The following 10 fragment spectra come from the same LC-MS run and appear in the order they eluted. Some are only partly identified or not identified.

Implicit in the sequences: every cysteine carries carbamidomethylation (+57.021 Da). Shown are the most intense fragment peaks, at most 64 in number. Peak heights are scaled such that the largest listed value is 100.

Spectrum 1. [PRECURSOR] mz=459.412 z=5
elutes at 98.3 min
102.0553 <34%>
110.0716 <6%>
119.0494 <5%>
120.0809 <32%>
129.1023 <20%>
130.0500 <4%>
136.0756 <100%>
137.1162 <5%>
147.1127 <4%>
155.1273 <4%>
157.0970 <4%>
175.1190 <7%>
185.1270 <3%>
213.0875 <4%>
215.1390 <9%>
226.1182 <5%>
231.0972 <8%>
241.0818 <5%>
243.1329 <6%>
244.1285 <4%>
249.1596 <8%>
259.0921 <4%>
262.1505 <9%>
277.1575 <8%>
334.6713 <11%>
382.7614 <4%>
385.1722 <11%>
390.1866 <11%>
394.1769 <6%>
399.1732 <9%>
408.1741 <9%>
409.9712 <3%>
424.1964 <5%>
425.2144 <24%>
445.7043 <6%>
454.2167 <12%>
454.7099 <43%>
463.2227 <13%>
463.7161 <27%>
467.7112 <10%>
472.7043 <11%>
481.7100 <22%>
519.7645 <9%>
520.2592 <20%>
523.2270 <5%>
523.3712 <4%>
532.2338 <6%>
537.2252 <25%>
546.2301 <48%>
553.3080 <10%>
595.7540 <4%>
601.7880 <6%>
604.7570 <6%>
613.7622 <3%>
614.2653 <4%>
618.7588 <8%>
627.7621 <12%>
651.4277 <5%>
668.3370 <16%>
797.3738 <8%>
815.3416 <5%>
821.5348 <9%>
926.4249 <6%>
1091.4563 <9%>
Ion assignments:
175.1190,y1
262.1505,y2
425.2144,y3
553.3080,y4
277.1575,y4 2+
668.3370,y5
334.6713,y5 2+
797.3738,y6
926.4249,y7
463.7161,y7 2+
520.2592,y8 2+
601.7880,y9 2+
815.3416,b7
408.1741,b7 2+
481.7100,b8 2+
1091.4563,b9
546.2301,b9 2+
627.7621,b10 2+
390.1866,y6-H2O 2+
454.7099,y7-H2O 2+
399.1732,b7-H2O 2+
472.7043,b8-H2O 2+
537.2252,b9-H2O 2+
618.7588,b10-H2O 2+
102.0553,a1
215.1390,internal IE-CO
231.0972,internal EE-CO
241.0818,internal EE-H2O
243.1329,internal IE
244.1285,internal N[+0.9840]K
259.0921,internal EE
110.0716,imm(H)
120.0809,imm(F)
136.0756,imm(Y)
Peptide: EDHGRGYFEYIEEN[+0.9840]KYSR (99%)
Theoretical neutral mass: 2292.0083 Da
Order taken from the database: E1-Y7

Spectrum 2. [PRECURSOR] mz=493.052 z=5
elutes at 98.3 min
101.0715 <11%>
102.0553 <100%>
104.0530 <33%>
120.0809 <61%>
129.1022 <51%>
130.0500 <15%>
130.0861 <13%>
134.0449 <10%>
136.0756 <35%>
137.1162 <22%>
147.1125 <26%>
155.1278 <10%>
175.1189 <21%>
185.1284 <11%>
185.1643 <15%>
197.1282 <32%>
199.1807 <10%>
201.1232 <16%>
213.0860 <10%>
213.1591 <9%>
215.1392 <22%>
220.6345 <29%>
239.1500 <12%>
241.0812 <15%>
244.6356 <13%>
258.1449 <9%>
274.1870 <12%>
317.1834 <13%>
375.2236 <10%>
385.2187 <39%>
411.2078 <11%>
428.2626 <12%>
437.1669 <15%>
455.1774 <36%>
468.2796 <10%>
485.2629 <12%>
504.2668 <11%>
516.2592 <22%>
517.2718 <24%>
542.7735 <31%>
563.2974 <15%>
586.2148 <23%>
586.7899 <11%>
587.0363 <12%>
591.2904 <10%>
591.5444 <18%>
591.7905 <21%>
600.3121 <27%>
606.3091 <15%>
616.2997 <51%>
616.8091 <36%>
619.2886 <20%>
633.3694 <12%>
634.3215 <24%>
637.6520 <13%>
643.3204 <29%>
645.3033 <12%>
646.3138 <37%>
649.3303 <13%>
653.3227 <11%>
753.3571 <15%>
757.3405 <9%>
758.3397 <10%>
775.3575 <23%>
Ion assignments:
147.1125,y1
375.2236,y3
504.2668,y4
619.2886,y5
563.2974,y14 3+
606.3091,y15 3+
649.3303,y16 3+
385.2187,b3
516.2592,b4
645.3033,b5
653.3227,b16 3+
129.1022,y1-H2O
130.0861,y1-NH3
258.1449,y2-H2O
239.1500,b2-NH3
120.0809,b2-NH3 2+
101.0715,imm(Q)
102.0553,imm(E)
104.0530,imm(M)
Peptide: VREMEEEAEKLKELQN[+0.9840]EVEK (80%); else VREMEEEAEKLKELQ[+0.9840]NEVEK (5%)
The peaks do not settle the modification site.

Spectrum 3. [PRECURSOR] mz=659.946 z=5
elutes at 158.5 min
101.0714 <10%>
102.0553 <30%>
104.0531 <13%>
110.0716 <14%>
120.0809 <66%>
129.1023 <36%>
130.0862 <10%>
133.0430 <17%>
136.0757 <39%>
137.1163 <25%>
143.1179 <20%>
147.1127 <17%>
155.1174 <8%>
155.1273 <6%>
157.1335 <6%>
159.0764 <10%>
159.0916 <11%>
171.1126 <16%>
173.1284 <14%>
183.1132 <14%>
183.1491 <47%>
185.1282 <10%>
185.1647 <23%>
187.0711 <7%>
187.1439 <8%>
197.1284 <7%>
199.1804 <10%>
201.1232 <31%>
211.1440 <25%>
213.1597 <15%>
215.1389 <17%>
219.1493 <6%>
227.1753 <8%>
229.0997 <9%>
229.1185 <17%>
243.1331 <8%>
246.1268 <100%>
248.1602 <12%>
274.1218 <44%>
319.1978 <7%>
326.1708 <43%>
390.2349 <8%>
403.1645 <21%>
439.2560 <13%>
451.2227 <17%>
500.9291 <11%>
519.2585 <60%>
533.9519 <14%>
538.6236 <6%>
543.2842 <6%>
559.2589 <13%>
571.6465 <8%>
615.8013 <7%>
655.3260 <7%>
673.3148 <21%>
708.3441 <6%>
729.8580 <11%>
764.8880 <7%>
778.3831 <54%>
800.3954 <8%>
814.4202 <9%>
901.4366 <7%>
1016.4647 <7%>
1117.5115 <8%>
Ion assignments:
147.1127,y1
248.1602,y2
319.1978,y3
390.2349,y4
800.3954,y8
901.4366,y9
451.2227,y9 2+
1016.4647,y10
1117.5115,y11
559.2589,y11 2+
615.8013,y12 2+
673.3148,y13 2+
729.8580,y14 2+
778.3831,y15 2+
519.2585,y15 3+
274.1218,b2
403.1645,b3
708.3441,b12 2+
764.8880,b13 2+
814.4202,b14 2+
543.2842,b14 3+
129.1023,y1-H2O
130.0862,y1-NH3
133.0430,a1
246.1268,a2
159.0764,internal TG
183.1491,internal LP-CO
185.1647,internal LV-CO
187.1439,internal LT-CO
197.1284,internal LT-H2O
199.1804,internal IL-CO
201.1232,internal DI-CO
211.1440,internal LP
213.1597,internal LV
215.1389,internal LT
227.1753,internal IL
229.1185,internal DI
243.1331,internal LE
326.1708,internal PLD
439.2560,internal LPLD
655.3260,internal PLDLTD
102.0553,imm(E)
110.0716,imm(H)
Peptide: CLEN[+0.9840]GNLKEKDILVLPLDLTDTGSHEAATK (80%); else CLENGN[+0.9840]LKEKDILVLPLDLTDTGSHEAATK (15%)
The peaks do not settle the modification site.

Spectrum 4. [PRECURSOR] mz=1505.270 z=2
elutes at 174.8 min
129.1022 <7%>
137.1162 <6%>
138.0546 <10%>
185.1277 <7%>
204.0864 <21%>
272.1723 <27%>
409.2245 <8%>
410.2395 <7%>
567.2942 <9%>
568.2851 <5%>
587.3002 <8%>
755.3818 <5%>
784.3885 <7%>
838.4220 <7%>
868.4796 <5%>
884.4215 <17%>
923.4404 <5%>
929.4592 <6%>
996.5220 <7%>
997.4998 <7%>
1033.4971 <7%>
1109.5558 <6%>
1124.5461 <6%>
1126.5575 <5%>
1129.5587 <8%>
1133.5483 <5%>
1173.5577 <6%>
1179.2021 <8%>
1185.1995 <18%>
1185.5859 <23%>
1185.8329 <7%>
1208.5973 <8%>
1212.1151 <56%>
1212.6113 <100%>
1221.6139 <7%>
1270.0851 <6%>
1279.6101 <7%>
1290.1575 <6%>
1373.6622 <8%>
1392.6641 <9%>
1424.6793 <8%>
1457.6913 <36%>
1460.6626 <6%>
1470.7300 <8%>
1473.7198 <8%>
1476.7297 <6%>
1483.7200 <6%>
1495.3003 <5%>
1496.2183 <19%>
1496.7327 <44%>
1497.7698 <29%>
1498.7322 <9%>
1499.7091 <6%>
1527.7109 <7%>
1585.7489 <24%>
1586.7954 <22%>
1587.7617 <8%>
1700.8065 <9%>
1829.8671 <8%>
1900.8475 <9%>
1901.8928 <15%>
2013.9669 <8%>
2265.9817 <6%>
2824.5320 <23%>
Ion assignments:
272.1723,y2
409.2245,y3
567.2942,y5
884.4215,y7
997.4998,y8
1126.5575,y9
1457.6913,y12
1700.8065,y14
1829.8671,y15
2013.9669,y17
1212.1151,y21 2+
587.3002,b6
868.4796,b9
996.5220,b10
784.3885,y13-H2O 2+
1496.7327,precursor-NH3 2+
410.2395,internal PLAQ
1212.6113,y21 2+ M+1
Peptide: LLASSDPLAQIAEDKPYAELWMGTHPR (90%)
Theoretical neutral mass: 3008.5066 Da
Order taken from the database: L1-D6, P7-A9, I11-A12, D14-K15, P16-A18, W21-M22, G23-T24, P26-R27

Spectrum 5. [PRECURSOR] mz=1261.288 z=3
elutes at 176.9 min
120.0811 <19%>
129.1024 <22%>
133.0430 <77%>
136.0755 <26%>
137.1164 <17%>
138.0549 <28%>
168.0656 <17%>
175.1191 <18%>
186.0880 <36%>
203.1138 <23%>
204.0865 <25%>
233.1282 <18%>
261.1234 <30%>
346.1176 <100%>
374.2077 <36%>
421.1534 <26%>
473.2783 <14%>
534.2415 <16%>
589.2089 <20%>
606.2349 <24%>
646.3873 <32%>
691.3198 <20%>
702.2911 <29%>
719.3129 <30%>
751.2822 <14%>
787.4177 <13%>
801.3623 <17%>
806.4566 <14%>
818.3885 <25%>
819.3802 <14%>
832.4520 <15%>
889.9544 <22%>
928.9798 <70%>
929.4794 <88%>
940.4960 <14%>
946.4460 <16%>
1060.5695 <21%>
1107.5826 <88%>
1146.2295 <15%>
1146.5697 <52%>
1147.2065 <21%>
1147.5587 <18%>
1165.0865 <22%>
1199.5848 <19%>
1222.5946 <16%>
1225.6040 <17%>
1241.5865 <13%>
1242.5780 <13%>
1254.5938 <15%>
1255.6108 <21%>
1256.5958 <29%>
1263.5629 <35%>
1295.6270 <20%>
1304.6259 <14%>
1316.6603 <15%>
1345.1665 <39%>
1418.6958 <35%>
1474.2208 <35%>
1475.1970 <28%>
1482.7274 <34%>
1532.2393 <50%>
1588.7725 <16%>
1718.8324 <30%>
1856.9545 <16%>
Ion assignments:
646.3873,y5
832.4520,y7
1060.5695,y9
787.4177,y13 2+
1856.9545,y15
928.9798,y15 2+
1107.5826,y18 2+
1165.0865,y19 2+
1222.5946,y20 2+
1345.1665,y23 2+
1418.6958,y24 2+
1482.7274,y25 2+
1532.2393,y26 2+
1718.8324,y29 2+
1199.5848,y30 3+
186.0880,b2
346.1176,b3
606.2349,b5
719.3129,b6
818.3885,b7
946.4460,b8
129.1024,y1-H2O
1474.2208,y25-NH3 2+
589.2089,b5-NH3
702.2911,b6-NH3
801.3623,b7-NH3
691.3198,a6
1255.6108,precursor-NH3 3+
233.1282,internal PY-CO
261.1234,internal PY
374.2077,internal PYI
421.1534,internal CPY
473.2783,internal PYIV
534.2415,internal CPYI
120.0811,imm(F)
133.0430,imm(C(cam))
136.0755,imm(Y)
929.4794,y15 2+ M+1
Peptide: ANCPYIVQFGSTDDPFLPWKEQQEVADRLETK (99%)
Theoretical neutral mass: 3780.8094 Da
Order taken from the database: A1-N2, P4-Y5, G10-T12, P15-L17, P18-W19, K20-Q23, E24-V25, A26-D27, R28-K32

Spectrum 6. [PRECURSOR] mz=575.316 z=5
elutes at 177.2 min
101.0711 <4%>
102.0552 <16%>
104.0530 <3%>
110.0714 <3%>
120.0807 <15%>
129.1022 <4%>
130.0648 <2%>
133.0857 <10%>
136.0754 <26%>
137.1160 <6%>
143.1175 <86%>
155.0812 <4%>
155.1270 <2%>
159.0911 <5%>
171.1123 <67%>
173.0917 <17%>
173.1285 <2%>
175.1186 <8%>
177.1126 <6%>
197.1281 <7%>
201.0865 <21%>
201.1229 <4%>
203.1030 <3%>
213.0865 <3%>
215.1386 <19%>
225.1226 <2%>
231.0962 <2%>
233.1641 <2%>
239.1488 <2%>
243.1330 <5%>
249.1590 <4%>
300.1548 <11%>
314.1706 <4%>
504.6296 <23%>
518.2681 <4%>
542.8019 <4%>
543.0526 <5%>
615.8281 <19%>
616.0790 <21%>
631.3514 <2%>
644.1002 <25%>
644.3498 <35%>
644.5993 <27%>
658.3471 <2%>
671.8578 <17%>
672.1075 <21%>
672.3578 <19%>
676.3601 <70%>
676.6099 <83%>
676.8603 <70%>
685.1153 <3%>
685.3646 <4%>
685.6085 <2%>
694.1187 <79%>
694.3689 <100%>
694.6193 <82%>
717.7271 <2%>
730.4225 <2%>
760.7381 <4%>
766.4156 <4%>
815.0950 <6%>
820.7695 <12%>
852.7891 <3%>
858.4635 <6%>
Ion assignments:
175.1186,y1
518.2681,y4
631.3514,y5
730.4225,y6
504.6296,y12 3+
766.4156,y18 3+
820.7695,y19 3+
858.4635,y20 3+
171.1123,b2
300.1548,b3
143.1175,a2
314.1706,internal AEL
101.0711,imm(Q)
102.0552,imm(E)
136.0754,imm(Y)
Peptide: VAELYEEELRELRRQVEVLTNQR (90%)
Theoretical neutral mass: 2871.5203 Da
Order taken from the database: V1-A2, E6-E11, L12-E17, T20-Q22

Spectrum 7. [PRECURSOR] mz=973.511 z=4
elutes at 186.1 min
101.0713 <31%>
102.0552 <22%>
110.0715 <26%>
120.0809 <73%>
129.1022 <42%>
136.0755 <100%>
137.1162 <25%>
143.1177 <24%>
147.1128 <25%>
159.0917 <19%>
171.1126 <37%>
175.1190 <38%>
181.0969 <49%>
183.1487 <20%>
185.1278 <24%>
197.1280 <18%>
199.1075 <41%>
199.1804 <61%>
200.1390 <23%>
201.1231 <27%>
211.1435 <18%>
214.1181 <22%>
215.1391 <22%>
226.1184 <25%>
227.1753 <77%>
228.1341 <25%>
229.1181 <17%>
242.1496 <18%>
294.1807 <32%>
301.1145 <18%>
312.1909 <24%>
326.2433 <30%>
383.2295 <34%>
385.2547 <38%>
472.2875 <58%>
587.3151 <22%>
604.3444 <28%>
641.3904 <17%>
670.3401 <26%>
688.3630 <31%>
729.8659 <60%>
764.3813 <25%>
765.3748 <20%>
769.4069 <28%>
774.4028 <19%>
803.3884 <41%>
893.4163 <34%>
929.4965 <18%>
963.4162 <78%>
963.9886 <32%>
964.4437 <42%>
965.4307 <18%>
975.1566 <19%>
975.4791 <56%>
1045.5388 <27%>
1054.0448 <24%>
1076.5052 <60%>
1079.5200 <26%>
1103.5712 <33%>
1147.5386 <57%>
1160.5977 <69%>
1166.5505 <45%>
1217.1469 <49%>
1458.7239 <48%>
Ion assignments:
175.1190,y1
385.2547,y3
472.2875,y4
587.3151,y5
688.3630,y6
803.3884,y7
963.4162,y8
1076.5052,y9
1147.5386,y10
1458.7239,y13
729.8659,y13 2+
227.1753,b2
326.2433,b3
641.3904,b6
1054.0448,b19 2+
1103.5712,b20 2+
1160.5977,b21 2+
1217.1469,b22 2+
228.1341,y4-NH3 2+
1045.5388,b19-NH3 2+
199.1804,a2
181.0969,internal PT-H2O
183.1487,internal PL-CO
185.1278,internal IA
197.1280,internal LT-H2O
199.1075,internal PT
201.1231,internal VT
211.1435,internal PL
214.1181,internal VN
215.1391,internal LT
226.1184,internal QP
294.1807,internal PLT-H2O
312.1909,internal PLT
383.2295,internal PTIA
101.0713,imm(Q)
102.0552,imm(E)
110.0715,imm(H)
136.0755,imm(Y)
Peptide: LLVVTDPRADHQPLTEASYVNLPTIALCN[+0.9840]TDSPLR (90%)
Theoretical neutral mass: 3889.9884 Da
Order taken from the database: V4-D6, P7-Y19, P23-I25, P33-L34
Likely co-fragmented peptide: VAEQLEVGM[+15.9949]VGVNEGLISSVECPFGGVK, 3+, precursor 974.16. Ions: y1 147.1128, b2 171.1126, y6 604.3444, b6 670.3401, b7 769.4069, y8 893.4163, y10 1079.5200, y11 1166.5505

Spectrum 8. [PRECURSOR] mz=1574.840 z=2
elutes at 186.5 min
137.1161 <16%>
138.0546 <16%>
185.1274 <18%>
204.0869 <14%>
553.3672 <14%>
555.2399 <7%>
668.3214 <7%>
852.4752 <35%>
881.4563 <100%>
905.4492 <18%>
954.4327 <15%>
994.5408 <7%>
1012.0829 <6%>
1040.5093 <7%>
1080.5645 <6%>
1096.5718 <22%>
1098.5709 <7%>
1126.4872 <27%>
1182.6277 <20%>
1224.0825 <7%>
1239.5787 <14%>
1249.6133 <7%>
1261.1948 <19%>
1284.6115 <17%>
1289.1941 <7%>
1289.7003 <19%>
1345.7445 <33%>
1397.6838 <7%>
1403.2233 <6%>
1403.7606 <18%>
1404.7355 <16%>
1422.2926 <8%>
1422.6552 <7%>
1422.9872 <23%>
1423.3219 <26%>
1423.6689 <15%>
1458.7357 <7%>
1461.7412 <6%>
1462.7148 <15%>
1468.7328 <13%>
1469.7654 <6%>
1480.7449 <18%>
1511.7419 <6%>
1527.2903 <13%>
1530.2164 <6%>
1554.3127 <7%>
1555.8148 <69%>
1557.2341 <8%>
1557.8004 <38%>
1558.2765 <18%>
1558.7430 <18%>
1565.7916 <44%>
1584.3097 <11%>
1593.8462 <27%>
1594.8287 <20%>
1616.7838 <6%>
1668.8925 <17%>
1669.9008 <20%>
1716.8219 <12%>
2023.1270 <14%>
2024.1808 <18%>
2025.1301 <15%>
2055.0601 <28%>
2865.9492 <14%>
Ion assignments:
881.4563,y7
994.5408,y8
1182.6277,y10
1555.8148,y13
1668.8925,y14
1012.0829,y17 2+
1289.1941,y23 2+
1345.7445,y24 2+
954.4327,b9
1126.4872,b11
1239.5787,b12
1480.7449,b14
1593.8462,b15
1462.7148,b14-H2O
1289.7003,y23 2+ M+1
1669.9008,y14 M+1
Peptide: EVDDLGPEVGDIKIIPLYSTLPPQQQQR (90%)
Theoretical neutral mass: 3147.6452 Da
Order taken from the database: E1-D4, G6-V9, G10-D11, K13-I14, P16-Y18, S19-T20, P22-R28

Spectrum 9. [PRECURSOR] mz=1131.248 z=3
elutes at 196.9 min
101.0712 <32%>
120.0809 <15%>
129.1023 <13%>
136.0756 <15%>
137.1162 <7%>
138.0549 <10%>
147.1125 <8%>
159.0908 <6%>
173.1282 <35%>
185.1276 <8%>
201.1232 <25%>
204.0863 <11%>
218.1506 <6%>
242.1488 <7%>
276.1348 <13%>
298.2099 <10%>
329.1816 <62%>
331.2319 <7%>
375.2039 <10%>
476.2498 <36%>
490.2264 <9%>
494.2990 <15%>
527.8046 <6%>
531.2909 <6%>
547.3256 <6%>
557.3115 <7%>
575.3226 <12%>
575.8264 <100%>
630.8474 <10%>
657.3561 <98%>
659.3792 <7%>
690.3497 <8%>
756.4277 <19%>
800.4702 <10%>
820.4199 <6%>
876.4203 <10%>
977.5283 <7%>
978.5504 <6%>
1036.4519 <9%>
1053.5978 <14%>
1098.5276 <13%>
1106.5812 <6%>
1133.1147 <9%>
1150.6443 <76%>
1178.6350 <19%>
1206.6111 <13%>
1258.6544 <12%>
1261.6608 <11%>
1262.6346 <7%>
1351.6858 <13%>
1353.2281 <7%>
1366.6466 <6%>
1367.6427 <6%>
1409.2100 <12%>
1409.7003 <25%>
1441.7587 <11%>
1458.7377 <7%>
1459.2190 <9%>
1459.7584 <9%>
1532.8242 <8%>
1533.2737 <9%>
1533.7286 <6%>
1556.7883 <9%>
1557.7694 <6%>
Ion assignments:
147.1125,y1
218.1506,y2
331.2319,y3
657.3561,y7
756.4277,y8
1053.5978,y11
1150.6443,y12
575.8264,y12 2+
1441.7587,y14
1556.7883,y15
977.5283,y19 2+
1178.6350,y23 2+
1258.6544,y24 2+
1351.6858,y25 2+
1409.2100,y26 2+
1458.7377,y27 2+
201.1232,b2
329.1816,b3
476.2498,b4
575.3226,b5
690.3497,b6
876.4203,b7
1036.4519,b8
129.1023,y1-H2O
1261.6608,y13-NH3
630.8474,y13-H2O 2+
557.3115,b5-H2O
173.1282,a2
547.3256,a5
185.1276,internal LA
242.1488,internal IQ
276.1348,internal QF
375.2039,internal QFV
490.2264,internal QFVD
494.2990,internal PPTVV
531.2909,internal PTGFK
101.0712,imm(Q)
120.0809,imm(F)
136.0756,imm(Y)
159.0908,imm(W)
1409.7003,y26 2+ M+1
Peptide: SIQFVDWCPTGFKVGIN[+0.9840]YQPPTVVPGGDLAK (90%); else SIQFVDWCPTGFKVGINYQ[+0.9840]PPTVVPGGDLAK (5%)
The peaks do not settle the modification site.
Theoretical neutral mass: 3390.6959 Da
Order taken from the database: S1-I2, P9-F12, K13-I16, Y18-Q19, P21-V23, P25-D28

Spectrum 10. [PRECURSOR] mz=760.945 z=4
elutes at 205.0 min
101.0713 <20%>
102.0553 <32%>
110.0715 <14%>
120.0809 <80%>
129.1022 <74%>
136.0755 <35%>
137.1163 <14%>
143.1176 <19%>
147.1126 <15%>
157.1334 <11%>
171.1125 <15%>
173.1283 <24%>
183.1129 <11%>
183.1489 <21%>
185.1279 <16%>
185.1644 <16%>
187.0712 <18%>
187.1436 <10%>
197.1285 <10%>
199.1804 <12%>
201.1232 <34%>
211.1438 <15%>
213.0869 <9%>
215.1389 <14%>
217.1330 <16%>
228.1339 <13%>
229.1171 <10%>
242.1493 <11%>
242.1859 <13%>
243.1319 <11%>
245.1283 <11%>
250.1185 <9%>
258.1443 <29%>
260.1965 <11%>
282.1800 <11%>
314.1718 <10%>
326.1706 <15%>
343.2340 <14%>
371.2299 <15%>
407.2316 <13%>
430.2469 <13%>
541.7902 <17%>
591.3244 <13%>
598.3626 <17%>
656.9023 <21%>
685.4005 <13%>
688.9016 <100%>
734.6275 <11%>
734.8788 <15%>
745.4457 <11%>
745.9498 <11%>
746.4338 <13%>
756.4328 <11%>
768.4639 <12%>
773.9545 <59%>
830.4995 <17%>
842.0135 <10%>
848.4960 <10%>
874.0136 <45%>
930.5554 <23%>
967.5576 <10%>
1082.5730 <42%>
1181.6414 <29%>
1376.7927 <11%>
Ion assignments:
147.1126,y1
260.1965,y2
407.2316,y3
848.4960,y7
1376.7927,y12
688.9016,y12 2+
745.4457,y13 2+
773.9545,y14 2+
830.4995,y15 2+
874.0136,y16 2+
930.5554,y17 2+
242.1859,b2
1082.5730,b10
541.7902,b10 2+
1181.6414,b11
591.3244,b11 2+
129.1022,y1-H2O
343.2340,y3-CH4SO
656.9023,y12-CH4SO 2+
842.0135,y16-CH4SO 2+
756.4328,precursor-H2O 4+
143.1176,internal LG-CO
171.1125,internal LG
173.1283,internal VT-CO
183.1129,internal VT-H2O
183.1489,internal LP-CO
187.0712,internal EG
201.1232,internal VT
211.1438,internal LP
217.1330,internal PF-CO
228.1339,internal NL
229.1171,internal ID
245.1283,internal PF
258.1443,internal SLG
326.1706,internal PID
371.2299,internal ISLG
430.2469,internal PFGK
102.0553,imm(E)
120.0809,imm(F)
745.9498,y13 2+ M+1
Peptide: KLPIDVTEGEVISLGLPFGKVTNLLM[+15.9949]LK (90%)
Theoretical neutral mass: 3039.7294 Da
Order taken from the database: K1-L2, P3-E10, P17-V21, T22-L25

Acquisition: The sample under study is from Homo sapiens. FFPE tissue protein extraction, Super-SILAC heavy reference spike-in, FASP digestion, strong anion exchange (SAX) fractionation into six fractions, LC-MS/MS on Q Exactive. Sample details: material: prostate tissue (FFPE radical prostatectomy); extract: whole cell protein extract, SAX fractionated; method: Super-SILAC spike-in reference, Q Exactive. The protease used was trypsin. For these spectra the fragmentation method was HCD.